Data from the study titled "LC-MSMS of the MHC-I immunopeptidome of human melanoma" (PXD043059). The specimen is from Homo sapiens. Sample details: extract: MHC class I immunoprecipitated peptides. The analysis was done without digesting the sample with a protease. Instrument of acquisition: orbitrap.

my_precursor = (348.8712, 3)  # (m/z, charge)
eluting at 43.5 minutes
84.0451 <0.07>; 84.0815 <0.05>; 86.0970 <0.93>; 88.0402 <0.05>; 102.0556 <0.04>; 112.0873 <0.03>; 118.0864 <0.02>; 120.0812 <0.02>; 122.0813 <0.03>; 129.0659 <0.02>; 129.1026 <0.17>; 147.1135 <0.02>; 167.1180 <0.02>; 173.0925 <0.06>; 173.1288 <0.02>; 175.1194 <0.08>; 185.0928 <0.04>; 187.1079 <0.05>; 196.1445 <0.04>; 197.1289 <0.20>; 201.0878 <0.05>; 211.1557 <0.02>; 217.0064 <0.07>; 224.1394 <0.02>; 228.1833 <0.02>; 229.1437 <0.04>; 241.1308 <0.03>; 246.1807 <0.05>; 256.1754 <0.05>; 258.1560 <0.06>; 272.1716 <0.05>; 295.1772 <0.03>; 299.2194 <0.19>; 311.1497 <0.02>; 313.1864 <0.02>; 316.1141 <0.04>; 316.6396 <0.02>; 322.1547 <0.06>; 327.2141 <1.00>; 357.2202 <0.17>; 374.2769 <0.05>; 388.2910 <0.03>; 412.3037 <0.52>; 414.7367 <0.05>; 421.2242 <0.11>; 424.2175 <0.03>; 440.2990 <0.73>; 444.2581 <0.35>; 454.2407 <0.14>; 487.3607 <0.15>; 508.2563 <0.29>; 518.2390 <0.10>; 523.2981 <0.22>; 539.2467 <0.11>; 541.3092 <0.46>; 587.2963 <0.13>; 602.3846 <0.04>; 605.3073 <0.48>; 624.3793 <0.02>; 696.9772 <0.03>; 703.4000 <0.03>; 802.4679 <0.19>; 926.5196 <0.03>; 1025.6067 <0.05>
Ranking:
* RVALPSVM(ox)R (99%)
Mods: oxidation on M8
Error: +0.8 ppm
Bonds covered: 7 of 8
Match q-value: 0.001
Source protein: Mucolipin-1 (MCOLN1, Q9GZU1)
Residues: 419-427
Organism: Homo sapiens
Order not shown by the fragments: R1-V2
Matched peaks: {"175.1194": "y1", "322.1547": "y2", "421.2242": "y3", "508.2563": "y4", "605.3073": "y5", "256.1754": "b2", "327.2141": "b3", "440.2990": "b4", "624.3793": "b6", "258.1560": "y2-CH4SO", "444.2581": "y4-CH4SO", "541.3092": "y5-CH4SO", "587.2963": "y5-H2O", "228.1833": "a2", "299.2194": "a3", "412.3037": "a4", "185.0928": "internal PS", "187.1079": "internal SV", "86.0970": "L/I immonium", "112.0873": "R-NH3 immonium"}